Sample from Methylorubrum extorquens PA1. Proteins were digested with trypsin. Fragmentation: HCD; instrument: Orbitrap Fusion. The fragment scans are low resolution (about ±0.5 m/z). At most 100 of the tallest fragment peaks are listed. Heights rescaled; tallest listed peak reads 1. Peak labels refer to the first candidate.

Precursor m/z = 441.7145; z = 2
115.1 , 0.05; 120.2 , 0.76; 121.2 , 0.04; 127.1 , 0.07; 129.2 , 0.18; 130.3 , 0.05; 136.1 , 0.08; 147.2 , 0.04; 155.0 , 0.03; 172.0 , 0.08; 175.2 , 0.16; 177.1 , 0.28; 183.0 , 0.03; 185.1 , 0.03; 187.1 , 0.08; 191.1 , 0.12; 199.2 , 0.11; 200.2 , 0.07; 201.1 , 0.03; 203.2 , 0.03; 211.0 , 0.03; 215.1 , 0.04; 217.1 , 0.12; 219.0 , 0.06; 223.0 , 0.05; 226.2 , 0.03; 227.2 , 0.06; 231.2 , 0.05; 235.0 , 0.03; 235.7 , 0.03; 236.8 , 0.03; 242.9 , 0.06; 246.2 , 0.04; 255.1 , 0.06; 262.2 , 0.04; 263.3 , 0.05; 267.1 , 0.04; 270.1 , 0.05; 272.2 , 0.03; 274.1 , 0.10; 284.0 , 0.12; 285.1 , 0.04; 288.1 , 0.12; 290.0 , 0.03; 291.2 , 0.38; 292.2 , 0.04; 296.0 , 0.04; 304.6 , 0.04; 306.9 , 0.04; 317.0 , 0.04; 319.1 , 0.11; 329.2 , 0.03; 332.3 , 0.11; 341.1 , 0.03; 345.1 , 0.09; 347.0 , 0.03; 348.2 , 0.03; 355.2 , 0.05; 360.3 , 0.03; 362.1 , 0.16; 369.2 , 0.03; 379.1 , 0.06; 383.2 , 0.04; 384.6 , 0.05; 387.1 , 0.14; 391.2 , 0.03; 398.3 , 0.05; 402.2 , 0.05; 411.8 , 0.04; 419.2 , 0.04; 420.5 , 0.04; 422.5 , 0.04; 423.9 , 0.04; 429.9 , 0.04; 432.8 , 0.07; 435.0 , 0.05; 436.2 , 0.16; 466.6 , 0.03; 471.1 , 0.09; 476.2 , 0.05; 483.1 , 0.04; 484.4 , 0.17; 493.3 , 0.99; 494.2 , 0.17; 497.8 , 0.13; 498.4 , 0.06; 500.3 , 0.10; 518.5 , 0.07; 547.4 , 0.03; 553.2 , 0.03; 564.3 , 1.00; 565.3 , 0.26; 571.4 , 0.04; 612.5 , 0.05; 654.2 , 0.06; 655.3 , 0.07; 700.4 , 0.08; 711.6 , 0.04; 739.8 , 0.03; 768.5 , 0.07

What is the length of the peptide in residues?
10 residues long.

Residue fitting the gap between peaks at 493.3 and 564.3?
Between the peaks lies a gap of 71.0, matching alanine (A), for which the residue mass is 71.0.

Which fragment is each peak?
115.1 (b2), 120.2 (imm F), 172.0 (b3), 175.2 (y1), 291.2 (a4), 319.1 (b4), 436.2 (y4), 493.3 (y5), 494.2 (y5 13C), 564.3 (y6), 565.3 (y6 13C), 768.5 (y8)

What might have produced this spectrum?
- GGGFAGGGFR, near certain, 99%

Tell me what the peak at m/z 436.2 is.
The ion observed at m/z 436.2 is y4. It represents the last 4 residues (GGFR), charge 1+.

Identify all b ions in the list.
b2, b3 and b4.